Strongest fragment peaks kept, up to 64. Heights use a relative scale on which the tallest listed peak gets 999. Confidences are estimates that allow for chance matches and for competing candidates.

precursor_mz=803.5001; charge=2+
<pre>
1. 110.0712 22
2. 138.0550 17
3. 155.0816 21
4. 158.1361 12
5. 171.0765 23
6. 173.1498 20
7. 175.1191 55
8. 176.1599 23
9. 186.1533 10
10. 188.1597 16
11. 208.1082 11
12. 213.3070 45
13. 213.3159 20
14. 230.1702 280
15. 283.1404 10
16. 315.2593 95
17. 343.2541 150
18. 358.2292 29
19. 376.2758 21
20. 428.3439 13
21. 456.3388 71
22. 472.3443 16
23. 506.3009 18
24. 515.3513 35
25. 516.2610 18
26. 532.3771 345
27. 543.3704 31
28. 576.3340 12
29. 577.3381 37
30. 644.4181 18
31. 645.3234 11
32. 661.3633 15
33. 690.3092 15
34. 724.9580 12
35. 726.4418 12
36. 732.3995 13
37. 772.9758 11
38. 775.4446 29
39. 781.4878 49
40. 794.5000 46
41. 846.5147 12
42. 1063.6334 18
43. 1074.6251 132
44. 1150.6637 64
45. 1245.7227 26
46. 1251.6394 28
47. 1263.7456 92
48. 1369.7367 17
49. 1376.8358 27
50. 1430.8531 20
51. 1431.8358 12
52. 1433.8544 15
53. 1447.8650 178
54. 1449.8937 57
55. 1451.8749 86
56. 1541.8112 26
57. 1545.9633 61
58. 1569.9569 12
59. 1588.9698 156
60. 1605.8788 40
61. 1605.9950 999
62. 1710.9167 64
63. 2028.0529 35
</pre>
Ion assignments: 175.1191 = y1+ +R, 532.3771 = y2+ +K(tmt), 1063.6334 = y7+, 1150.6637 = y8+ +S, 1263.7456 = y9+ +I, 343.2541 = b1+ +(tmt)-I, 456.3388 = b2+ +I, 543.3704 = b3+ +S, 644.4181 = b4+ +T, 846.5147 = b6+ +TT, 1074.6251 = b8+ +LN(deam), 515.3513 = y2-NH3+, 315.2593 = a1+, 428.3439 = a2+, 794.5000 = precursor-H2O++, 1605.9950 = precursor+, 230.1702 = tag ion
Top candidate: (tmt)-IISTTTLN(deam)K(tmt)R - 99%
Mass error: -0.7 ppm | Intensity explained: 63% | Bond coverage: 7 of 9 | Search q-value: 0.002 | Organism: Homo sapiens | Stretches of unproven order: L7-N8

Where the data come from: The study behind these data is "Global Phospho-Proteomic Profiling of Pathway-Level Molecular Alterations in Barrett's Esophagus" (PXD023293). Sample organism: Homo sapiens. Sample details: material: esophageal biopsy; multiplexed: Barrett's esophagus, paired adjacent normal and non-Barrett's control biopsies. Proteolysis was carried out with trypsin. What were the spectra measured on? Q Exactive HF-X. Fragment m/z values are singly charged equivalents where a charge could be assigned, and as recorded otherwise.